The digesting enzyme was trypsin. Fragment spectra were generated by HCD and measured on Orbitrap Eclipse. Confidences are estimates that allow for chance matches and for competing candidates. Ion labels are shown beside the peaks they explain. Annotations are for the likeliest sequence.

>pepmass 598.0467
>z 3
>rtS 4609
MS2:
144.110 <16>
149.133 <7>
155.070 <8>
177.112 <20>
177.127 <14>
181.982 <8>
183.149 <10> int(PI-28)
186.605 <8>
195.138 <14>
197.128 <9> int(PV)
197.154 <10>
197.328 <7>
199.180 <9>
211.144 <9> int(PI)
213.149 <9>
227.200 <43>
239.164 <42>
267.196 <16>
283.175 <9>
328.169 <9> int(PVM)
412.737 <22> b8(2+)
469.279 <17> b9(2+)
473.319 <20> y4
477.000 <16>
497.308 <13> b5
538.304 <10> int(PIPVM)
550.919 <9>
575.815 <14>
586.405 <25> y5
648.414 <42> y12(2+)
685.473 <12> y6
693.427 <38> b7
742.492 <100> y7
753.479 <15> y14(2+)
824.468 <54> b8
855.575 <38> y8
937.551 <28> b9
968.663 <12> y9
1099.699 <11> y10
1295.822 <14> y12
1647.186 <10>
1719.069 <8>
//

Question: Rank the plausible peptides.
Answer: SAKPIPVMILGVLIGRK
Reliability: 99%
Also possible: none